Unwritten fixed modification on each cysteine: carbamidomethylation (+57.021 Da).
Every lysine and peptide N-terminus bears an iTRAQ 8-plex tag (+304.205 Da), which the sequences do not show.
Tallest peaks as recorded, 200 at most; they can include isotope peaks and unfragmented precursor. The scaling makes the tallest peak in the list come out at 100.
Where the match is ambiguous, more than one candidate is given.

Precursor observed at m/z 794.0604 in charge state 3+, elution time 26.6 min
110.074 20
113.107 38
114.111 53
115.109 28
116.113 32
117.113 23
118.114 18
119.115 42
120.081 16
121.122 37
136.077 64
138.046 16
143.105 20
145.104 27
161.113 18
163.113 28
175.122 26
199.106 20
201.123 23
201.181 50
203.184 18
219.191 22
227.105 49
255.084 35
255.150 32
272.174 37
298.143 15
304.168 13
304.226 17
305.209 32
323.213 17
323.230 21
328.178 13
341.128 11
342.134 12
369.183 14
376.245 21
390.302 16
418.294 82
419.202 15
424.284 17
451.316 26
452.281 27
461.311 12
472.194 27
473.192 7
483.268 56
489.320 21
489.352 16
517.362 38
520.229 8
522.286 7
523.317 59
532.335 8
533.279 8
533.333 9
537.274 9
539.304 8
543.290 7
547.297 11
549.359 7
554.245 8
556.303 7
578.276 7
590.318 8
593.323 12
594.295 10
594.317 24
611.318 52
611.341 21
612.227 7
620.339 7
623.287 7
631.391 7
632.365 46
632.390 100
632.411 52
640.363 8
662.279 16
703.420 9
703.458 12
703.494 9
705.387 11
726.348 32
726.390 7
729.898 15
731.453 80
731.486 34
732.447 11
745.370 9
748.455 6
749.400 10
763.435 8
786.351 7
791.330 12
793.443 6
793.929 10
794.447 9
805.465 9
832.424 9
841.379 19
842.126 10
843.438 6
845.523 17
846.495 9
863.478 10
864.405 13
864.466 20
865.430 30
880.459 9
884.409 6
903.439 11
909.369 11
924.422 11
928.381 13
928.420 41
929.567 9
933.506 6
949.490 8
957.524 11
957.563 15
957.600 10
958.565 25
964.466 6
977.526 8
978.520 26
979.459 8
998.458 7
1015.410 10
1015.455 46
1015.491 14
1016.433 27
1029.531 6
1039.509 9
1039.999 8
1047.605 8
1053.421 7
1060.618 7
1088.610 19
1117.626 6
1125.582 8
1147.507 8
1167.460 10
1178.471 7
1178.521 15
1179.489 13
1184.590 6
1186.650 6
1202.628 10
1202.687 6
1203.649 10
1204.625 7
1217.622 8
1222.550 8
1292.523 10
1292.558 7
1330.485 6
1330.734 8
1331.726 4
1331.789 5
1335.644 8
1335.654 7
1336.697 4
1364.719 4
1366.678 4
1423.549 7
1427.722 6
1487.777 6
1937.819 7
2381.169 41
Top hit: LVDVPEMNYSSDDQPNPR (confidence 99%)
Calculated mass: 2379.1319 Da
Explained intensity: 36%
Bond coverage: 15 of 17
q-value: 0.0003
Residues the ladder does not order: P5-E6, P15-N16
Peak annotations:
113.107  reporter
114.111  reporter
115.109  reporter
116.113  reporter
117.113  reporter
118.114  reporter
119.115  reporter
121.122  reporter
136.077  immonium Y
175.122  y1
255.150  y2-17
272.174  y2
369.183  y3-17
390.302  a1
418.294  b1
483.268  y4
517.362  b2
594.295  y5-17
611.318  y5
632.390  b3
726.348  y6
731.453  b4
841.379  y7
928.420  y8
929.567  a6
957.563  b6
1015.455  y9
1088.610  b7
1178.521  y10
1202.628  b8
1292.558  y11

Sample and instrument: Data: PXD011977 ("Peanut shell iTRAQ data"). Sample organism: Arachis hypogaea. Sample details: run type: fraction series; material: shell; extract: high-pH reversed-phase peptide fraction; itraq channels: mixed treatment conditions. Enzyme: trypsin. Mass spectrometer: TripleTOF 5600.